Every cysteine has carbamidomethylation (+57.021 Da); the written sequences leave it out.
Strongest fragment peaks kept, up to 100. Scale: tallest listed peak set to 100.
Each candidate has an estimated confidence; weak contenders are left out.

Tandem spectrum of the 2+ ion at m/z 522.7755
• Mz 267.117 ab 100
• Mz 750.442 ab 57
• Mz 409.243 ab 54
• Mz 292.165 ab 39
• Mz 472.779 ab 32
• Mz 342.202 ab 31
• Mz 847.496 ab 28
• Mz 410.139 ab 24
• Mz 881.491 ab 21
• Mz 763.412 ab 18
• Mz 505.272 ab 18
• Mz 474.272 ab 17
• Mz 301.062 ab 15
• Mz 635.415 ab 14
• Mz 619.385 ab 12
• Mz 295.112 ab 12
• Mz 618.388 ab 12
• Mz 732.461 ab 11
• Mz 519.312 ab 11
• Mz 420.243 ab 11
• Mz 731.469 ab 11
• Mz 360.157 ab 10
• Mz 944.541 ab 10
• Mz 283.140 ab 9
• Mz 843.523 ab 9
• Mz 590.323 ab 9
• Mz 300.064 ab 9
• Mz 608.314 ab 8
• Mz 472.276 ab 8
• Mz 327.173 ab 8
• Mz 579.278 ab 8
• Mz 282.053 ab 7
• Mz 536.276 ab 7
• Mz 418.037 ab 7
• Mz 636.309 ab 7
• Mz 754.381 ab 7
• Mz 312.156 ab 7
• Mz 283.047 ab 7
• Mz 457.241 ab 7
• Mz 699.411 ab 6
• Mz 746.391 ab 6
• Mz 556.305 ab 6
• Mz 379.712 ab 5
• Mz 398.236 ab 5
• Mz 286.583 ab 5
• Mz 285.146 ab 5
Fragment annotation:
267.117	a2
292.165	int. YK
295.112	b2
342.202	int. DLL
360.157	int. MDL
409.243	y3
410.139	b3
608.314	a5
618.388	y5-NH3
635.415	y5
636.309	b5
750.442	y6
881.491	y7
Top hit: YMDLLYKV, 0.99
Modifications: none
Chemical formula: C50H77N9O13S
Theoretical neutral mass: 1043.5362 Da
Explained intensity: 53%
Bonds covered: 4 of 7
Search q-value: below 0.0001
From protein: Sphingosine-1-phosphate lyase (MXAN_2880, Q1D8D2)
Location: 502-509
Organism: Myxococcus xanthus

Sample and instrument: Origin (species): Myxococcus xanthus DK 1622. Sample conditions: strain: DK1622 background; material: cells. Enzyme used for proteolysis: trypsin. Recorded with HCD fragmentation (instrument: Orbitrap Exploris 480).